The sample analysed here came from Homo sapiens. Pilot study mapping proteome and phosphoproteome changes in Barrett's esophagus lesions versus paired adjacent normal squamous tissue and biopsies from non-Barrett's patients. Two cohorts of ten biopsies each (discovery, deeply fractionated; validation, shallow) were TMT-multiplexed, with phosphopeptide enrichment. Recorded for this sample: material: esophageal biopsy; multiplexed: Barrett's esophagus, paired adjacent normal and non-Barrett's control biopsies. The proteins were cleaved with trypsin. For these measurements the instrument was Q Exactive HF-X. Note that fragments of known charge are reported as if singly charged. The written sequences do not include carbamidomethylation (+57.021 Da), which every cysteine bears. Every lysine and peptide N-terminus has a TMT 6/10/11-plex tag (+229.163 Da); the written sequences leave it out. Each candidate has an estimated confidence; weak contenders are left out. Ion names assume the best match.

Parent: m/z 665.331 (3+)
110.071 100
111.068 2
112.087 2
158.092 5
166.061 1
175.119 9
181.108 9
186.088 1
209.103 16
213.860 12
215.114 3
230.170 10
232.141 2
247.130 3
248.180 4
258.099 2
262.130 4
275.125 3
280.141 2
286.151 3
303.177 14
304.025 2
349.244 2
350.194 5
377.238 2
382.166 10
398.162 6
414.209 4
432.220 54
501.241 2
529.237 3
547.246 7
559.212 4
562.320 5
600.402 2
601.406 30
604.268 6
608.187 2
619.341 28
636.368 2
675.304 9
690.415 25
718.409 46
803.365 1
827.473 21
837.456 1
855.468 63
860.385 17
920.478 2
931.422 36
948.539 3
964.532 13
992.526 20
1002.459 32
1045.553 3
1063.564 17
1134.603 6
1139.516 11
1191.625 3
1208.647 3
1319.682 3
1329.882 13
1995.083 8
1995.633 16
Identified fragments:
- 175.119: y1
- 232.141: y2
- 303.177: y3
- 432.220: y4
- 547.246: y5
- 604.268: y6
- 675.304: y7
- 803.365: y8
- 860.385: y9
- 931.422: y10
- 1002.459: y11
- 1139.516: y12
- 377.238: b1
- 562.320: b3
- 619.341: b4
- 718.409: b5
- 855.468: b6
- 992.526: b7
- 1063.564: b8
- 1134.603: b9
- 1191.625: b10
- 1319.682: b11
- 158.092: y1-17
- 215.114: y2-17
- 286.151: y3-17
- 414.209: y4-18
- 529.237: y5-18
- 837.456: b6-18
- 1045.553: b8-18
- 349.244: a1
- 690.415: a5
- 827.473: a6
- 964.532: a7
- 181.108: HA-28 internal
- 186.088: GQ internal
- 209.103: HA internal
- 247.130: HH-28 internal
- 275.125: HH internal
- 280.141: HAA internal
- 110.071: Imm-H
- 112.087: Imm-R-17
- 230.170: whole tag
Suggested sequence: FGQGVHHAAGQAGN(+0.98)EAGR
Confidence: 0.99
Close rivals: n/a
Mods: deamidation on N14; Calculated monoisotopic mass: 1992.9717 Da; Intensity explained: 82%; Backbone bonds with an ion: 16 of 17; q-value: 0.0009; Species: Homo sapiens; Precursor neutral mass: 1992.971 Da